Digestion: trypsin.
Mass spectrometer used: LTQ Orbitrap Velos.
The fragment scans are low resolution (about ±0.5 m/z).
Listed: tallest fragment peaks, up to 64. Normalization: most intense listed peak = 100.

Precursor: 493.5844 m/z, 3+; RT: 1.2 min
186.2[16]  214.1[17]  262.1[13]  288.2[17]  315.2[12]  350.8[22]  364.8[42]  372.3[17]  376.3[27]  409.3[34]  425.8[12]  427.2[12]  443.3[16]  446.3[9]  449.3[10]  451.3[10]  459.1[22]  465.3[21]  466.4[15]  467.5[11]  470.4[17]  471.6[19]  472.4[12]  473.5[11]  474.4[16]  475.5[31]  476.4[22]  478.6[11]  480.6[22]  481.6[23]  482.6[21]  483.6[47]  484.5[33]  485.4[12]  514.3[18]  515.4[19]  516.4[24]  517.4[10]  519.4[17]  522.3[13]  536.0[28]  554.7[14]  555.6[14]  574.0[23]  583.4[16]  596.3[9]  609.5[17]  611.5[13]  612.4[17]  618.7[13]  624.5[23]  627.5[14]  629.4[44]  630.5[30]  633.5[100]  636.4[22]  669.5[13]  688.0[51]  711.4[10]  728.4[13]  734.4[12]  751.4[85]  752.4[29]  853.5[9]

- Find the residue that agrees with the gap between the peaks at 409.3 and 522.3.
  The step is 113.0; leucine or isoleucine (L/I) has residue mass 113.1 and matches it.

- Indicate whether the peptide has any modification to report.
  No, none to report.

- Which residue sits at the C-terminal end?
  K, lysine.

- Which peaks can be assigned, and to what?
  - a_2, 186.2
- b_2, 214.1
- y_2, 262.1
- b_7^2, 315.2
- b_8^2, 364.8
- y_3, 409.3
- y_7^2, 425.8
- b_5, 515.4
- y_4, 522.3
- b_11^2, 536.0
- b_12^2, 609.5
- b_7, 629.4
- y_12^2, 633.5
- y_5, 636.4
- b_8, 728.4
- y_6-NH3, 734.4
- y_6, 751.4
- y_6 isotope, 752.4

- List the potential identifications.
  1. NVSLTGGVDNLFDK (confidence 99%)

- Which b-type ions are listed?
  b2, b5, b7, b8, b11 and b12.

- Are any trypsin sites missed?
  Missed cleavages: none.

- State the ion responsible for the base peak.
  It is y_12^2 at m/z 633.5: the last 12 residues (SLTGGVDNLFDK), charge 2+.